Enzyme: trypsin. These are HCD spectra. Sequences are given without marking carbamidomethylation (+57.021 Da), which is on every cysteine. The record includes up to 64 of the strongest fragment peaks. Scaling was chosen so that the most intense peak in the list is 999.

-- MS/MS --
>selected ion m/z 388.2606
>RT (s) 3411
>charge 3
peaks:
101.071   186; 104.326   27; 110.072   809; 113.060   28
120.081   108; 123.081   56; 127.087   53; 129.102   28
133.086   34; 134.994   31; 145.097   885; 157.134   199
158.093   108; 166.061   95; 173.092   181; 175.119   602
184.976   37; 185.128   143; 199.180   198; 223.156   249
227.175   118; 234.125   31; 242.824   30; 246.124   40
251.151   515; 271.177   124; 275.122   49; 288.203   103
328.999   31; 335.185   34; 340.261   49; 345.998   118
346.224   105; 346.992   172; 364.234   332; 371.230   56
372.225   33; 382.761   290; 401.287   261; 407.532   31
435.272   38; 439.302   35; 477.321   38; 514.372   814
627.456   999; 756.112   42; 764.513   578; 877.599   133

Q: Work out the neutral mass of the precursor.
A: That works out to 1161.760 Da: (m/z − 1.00728) × 3.

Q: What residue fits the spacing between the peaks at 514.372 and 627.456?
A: The residue matching the gap of 113.084 is leucine or isoleucine (L/I), residue mass 113.084.

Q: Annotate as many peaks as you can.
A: 175.119 -> y1 +R; 288.203 -> y2 +L; 401.287 -> y3 +L; 514.372 -> y4 +L; 627.456 -> y5 +L; 764.513 -> y6 +H; 382.761 -> y6^2; 877.599 -> y7 +L; 439.302 -> y7^2; 173.092 -> b2 +TA; 158.093 -> y1-NH3; 271.177 -> y2-NH3; 145.097 -> a2; 157.134 -> AL-CO internal; 185.128 -> AL internal; 199.180 -> LL-CO internal; 223.156 -> LH-CO internal; 227.175 -> LL internal; 251.151 -> LH internal; 340.261 -> LLL internal; 364.234 -> LLH internal; 435.272 -> ALLH internal; 477.321 -> LLHL internal; 110.072 -> immonium H

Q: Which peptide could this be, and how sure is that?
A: TALLHLLLLR - 99%

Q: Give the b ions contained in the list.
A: b2.

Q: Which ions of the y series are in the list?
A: y1, y2, y3, y4, y5, y6 and y7.

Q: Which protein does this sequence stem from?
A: Inositol 1,4,5-trisphosphate receptor-interacting protein (ITPRIP, Q8IWB1, Homo sapiens), residues 435 to 444.